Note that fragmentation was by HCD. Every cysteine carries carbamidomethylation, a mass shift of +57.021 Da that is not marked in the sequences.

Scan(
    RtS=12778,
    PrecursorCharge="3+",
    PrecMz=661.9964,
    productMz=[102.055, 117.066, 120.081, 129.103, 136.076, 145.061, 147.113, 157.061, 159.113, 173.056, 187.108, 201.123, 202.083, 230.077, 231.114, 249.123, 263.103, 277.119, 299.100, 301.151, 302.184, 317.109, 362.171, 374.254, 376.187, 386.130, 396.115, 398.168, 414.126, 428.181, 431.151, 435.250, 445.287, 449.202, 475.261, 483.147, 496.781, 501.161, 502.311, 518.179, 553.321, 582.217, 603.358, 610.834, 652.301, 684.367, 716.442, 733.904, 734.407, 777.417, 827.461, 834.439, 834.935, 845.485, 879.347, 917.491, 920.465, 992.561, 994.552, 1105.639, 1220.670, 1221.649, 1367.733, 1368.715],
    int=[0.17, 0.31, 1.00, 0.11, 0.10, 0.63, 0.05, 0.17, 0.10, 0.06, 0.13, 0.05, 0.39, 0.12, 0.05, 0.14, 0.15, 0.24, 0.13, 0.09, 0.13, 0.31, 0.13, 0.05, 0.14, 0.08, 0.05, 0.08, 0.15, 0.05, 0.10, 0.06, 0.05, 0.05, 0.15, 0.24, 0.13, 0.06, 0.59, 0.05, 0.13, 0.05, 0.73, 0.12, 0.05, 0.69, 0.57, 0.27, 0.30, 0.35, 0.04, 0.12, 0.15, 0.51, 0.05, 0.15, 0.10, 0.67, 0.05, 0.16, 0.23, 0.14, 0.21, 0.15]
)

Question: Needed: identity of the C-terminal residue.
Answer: K (lysine).

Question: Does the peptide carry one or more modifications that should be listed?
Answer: No, nothing to report.

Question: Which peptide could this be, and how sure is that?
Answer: SGGDNSVFDIFELTGAARK
Reliability: 99%
Also possible: n/a

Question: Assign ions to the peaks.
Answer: 147.113 is y1 +K | 374.254 is y3 +AR | 445.287 is y4 +A | 502.311 is y5 +G | 603.358 is y6 +T | 302.184 is y6++ | 716.442 is y7 +L | 845.485 is y8 +E | 992.561 is y9 +F | 496.781 is y9++ | 1105.639 is y10 +I | 553.321 is y10++ | 1220.670 is y11 +D | 610.834 is y11++ | 1367.733 is y12 +F | 684.367 is y12++ | 733.904 is y13++ +V | 777.417 is y14++ +S | 834.439 is y15++ +N | 920.465 is y17++ +GD | 145.061 is b2 +SG | 202.083 is b3 +G | 317.109 is b4 +D | 431.151 is b5 +N | 518.179 is b6 +S | 879.347 is b9 +VFD | 129.103 is y1-H2O | 299.100 is b4-H2O | 414.126 is b5-NH3 | 501.161 is b6-NH3 | 117.066 is a2 | 159.113 is SV-CO internal | 173.056 is GD internal | 187.108 is SV internal | 230.077 is DN internal | 249.123 is FE-CO internal | 263.103 is FD internal | 277.119 is FE internal | 301.151 is NSV internal | 362.171 is VFD internal | 376.187 is FDI internal | 449.202 is SVFD internal | 102.055 is Imm-E | 120.081 is Imm-F | 734.407 is y13++ isotope | 834.935 is y15++ isotope

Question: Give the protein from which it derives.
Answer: Thrombospondin-1 (THBS1, P07996), residues 24 to 42.

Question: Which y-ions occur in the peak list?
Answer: y1, y3, y4, y5, y6, y7, y8, y9, y10, y11, y12, y13, y14, y15 and y17.

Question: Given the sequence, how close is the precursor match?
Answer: Theoretical m/z 661.9972; mass error -1.2 ppm.